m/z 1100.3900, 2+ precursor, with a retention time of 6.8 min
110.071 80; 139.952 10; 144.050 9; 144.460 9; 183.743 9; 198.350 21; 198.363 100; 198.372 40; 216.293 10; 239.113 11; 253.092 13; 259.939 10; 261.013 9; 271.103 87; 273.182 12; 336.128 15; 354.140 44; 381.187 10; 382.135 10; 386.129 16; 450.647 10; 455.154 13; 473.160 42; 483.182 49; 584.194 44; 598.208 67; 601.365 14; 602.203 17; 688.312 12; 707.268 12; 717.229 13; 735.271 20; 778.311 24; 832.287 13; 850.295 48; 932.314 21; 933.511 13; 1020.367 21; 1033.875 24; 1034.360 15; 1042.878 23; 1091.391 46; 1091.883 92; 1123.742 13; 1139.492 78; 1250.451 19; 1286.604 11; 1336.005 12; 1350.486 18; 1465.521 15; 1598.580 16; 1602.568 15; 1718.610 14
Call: DTHEDHDTSTENTDESN[Deamidated]HD, probability 0.99
Modified residues: deamidation on N17 | Elemental formula: C83H118N26O45 | Precursor mass error: -4.1 ppm | Organism: Homo sapiens | Neutral mass: 2198.765 Da
Explained peaks: imm. H = 110.071; TH internal = 239.113; y2-H2O = 253.092; y2 = 271.103; b3-H2O = 336.128; b3 = 354.140; HED internal = 382.135; y3 = 386.129; y4-H2O = 455.154; y4 = 473.160; b4 = 483.182; y5-H2O = 584.194; b5 = 598.208; y5 = 602.203; a6 = 707.268; y6 = 717.229; b6 = 735.271; b7-H2O = 832.287; b7 = 850.295; y8 = 932.314; b9-H2O = 1020.367; b18^2 = 1033.875; y18-NH3^2 = 1034.360; y18^2 = 1042.878; precursor-H2O^2 = 1091.391; precursor-NH3^2 = 1091.883; b11-H2O = 1250.451; y12 = 1350.486; y13 = 1465.521; b14 = 1598.580; y14 = 1602.568

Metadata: Species sampled: Homo sapiens. Sample conditions: strain: HEK293; material: cells; extract: total proteome; method: SILAC labelling; fraction: 03. Ion dissociation was performed by HCD.